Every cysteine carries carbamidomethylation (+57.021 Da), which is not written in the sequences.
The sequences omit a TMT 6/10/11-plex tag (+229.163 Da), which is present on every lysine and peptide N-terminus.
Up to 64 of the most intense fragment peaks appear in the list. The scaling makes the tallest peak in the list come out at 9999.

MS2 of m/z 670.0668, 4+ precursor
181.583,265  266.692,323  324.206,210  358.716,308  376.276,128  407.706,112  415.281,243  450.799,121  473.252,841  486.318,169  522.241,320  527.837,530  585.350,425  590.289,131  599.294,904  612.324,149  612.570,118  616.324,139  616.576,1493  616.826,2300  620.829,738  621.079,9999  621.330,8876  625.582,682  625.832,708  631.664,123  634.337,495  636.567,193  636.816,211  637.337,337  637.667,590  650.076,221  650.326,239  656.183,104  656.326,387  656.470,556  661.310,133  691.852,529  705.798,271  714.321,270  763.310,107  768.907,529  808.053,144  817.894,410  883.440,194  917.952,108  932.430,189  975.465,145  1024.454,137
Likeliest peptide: IKEAAT[+79.9663]DDHDNDS[+79.9663]DRK (confident, 99%)
Modified residues: phosphorylation on T6 and phosphorylation on S13
Chemical formula: C96[13C]12H178N27[15N]3O44P2
Calculated monoisotopic mass: 2676.2402 Da
Error: -0.8 ppm
Intensity explained: 21%
Cleavages seen: 11 of 15
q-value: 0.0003
Protein match: THUMP domain-containing protein (PF3D7_1249100, Q8I4U3)
Residues: 72-87
Taxon: Plasmodium falciparum
Neutral mass: 2676.238 Da
Order not shown by the fragments: I1-E3, H9-D10, N11-D12
Fragment annotation: 376.276 [y1+] | 266.692 [y2++] | 324.206 [y3++] | 407.706 [y4++] | 522.241 [y6++] | 705.798 [y9++] | 763.310 [y10++] | 415.281 [b3++] | 450.799 [b4++] | 486.318 [b5++] | 634.337 [b7++] | 691.852 [b8++] | 817.894 [b10++] | 932.430 [b12++] | 358.716 [y4-H3PO4++] | 473.252 [y6-H3PO4++] | 599.294 [y8-H3PO4++] | 714.321 [y10-H3PO4++] | 527.837 [b6-H3PO4++] | 585.350 [b7-H3PO4++] | 768.907 [b10-H3PO4++] | 883.440 [b12-H3PO4++] | 1024.454 [b14-H3PO4++]

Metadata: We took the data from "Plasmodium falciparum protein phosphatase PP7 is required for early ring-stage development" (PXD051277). The biological source of the sample is Plasmodium falciparum 3D7. The sample: strain: 3D7 DiCre PP7-HA:loxP; material: schizonts (saponin-lysed parasite pellet); medium: RPMI 1640 with Albumax II in human erythrocytes; extract: SMOAC phosphopeptide enrichment, basic reversed-phase fractionation; tmt channels: vehicle (DMSO) vs rapamycin-induced PP7 disruption, 5 each; fraction: fraction 4. The enzyme used for digestion was trypsin. MS instrument: Orbitrap Eclipse | fragmentation: CID.